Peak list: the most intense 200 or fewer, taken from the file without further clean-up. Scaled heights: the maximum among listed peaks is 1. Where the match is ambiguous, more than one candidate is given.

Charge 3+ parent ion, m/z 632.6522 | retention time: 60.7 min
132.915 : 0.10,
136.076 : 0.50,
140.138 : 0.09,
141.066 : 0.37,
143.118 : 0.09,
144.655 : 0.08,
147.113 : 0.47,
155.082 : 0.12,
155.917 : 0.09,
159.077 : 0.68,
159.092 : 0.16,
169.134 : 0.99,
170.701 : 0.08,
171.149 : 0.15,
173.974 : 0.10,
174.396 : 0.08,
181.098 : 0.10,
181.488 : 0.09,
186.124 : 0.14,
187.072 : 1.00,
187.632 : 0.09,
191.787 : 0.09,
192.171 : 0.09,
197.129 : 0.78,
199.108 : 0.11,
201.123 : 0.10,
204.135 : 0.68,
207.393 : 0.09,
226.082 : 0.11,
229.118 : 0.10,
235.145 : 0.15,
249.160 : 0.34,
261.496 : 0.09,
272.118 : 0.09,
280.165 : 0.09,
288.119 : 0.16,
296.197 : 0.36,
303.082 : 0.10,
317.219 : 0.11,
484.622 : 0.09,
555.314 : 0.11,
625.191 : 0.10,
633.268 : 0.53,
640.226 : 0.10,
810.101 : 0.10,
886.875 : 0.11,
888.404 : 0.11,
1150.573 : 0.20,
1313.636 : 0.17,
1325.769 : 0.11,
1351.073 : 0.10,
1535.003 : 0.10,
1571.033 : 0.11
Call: GETPVVYANDEKFEIGK [90%]
Mods: none; Formula: C85H130N20O29; Precursor error: +1.9 ppm; Explained intensity: 40%; Bonds covered: 7 of 16; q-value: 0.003; Observed mass: 1894.935 Da; Order taken from the database: G1-E2, P4-V6, A8-E14
Peak identities:
m/z 147.113: y1
m/z 204.135: y2
m/z 317.219: y3
m/z 1150.573: y10
m/z 1313.636: y11
m/z 187.072: b2
m/z 288.119: b3
m/z 186.124: y2-H2O
m/z 159.077: a2
m/z 296.197: int(PVV)
m/z 136.076: immonium Y

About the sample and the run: Digestion enzyme: trypsin. The spectra were recorded on Q Exactive.